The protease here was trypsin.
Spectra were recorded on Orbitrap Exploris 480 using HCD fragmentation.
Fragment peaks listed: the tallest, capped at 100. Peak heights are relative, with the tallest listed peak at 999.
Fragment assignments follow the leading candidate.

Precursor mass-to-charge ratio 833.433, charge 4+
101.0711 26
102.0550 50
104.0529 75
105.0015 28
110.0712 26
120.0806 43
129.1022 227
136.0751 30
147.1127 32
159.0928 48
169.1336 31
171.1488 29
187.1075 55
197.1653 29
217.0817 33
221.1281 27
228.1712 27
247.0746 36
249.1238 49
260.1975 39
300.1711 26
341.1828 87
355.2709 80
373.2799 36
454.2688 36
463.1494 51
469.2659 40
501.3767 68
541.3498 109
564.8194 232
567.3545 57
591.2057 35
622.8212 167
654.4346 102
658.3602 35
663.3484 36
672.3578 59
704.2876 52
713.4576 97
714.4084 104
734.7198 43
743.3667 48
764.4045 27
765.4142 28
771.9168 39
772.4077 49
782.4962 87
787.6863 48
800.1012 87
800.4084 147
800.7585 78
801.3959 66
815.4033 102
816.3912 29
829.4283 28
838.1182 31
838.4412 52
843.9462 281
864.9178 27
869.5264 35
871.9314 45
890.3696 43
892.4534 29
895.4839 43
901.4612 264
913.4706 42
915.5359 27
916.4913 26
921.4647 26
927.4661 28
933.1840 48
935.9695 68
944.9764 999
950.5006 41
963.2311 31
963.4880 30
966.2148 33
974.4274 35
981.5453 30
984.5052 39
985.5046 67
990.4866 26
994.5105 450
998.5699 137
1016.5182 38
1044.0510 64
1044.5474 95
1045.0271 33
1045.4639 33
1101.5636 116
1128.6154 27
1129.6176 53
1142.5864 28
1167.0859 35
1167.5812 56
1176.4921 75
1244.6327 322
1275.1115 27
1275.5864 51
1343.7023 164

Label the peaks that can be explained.
imm. Q	101.07
imm. E	102.06
imm. M	104.05
y1-H2O	129.10
y1	147.11
imm. W	159.09
b3-H2O²⁺	169.13
int VS	187.11
int SE	217.08
int MD	247.07
y2	260.20
int LW	300.17
int PDK	341.18
b3	355.27
y3	373.28
int PDKI	454.27
int SEMD	463.15
y4	501.38
b4	541.35
int PDKIL	567.35
b10²⁺	622.82
b5	654.43
y19³⁺	663.35
b11²⁺	672.36
y6	713.46
y13²⁺	714.41
b13²⁺	765.41
y14²⁺	771.92
b6	782.50
y16²⁺	843.95
b7	869.53
y17-H2O²⁺	892.45
y17²⁺	901.46
y8	915.54
y18-H2O²⁺	935.97
y18²⁺	944.98
b8-NH3	981.55
y19-H2O²⁺	985.50
y19²⁺	994.51
b8	998.57
y20²⁺	1044.05
y20²⁺ isotope	1044.55
y21²⁺	1101.56
b9	1129.62
y22²⁺	1167.09
y22²⁺ isotope	1167.58
b10	1244.63
y24²⁺	1275.11
b11	1343.70

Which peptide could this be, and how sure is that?
KLLWLQSEMDVVSDGSDGDRLAAMPDKILK (0.99)

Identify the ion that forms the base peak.
m/z 944.9764, ion y18²⁺, the last 18 residues (SDGSDGDRLAAMPDKILK), charge 2+.

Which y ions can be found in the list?
y1, y2, y3, y4, y6, y8, y13, y14, y16, y17, y18, y19, y20, y21, y22 and y24.

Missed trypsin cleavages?
Missed cleavages: 3; C-terminal to K1, R20 and K27.

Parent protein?
Uncharacterized protein (Amuc_0364, B2UMZ7), residues 247 to 276.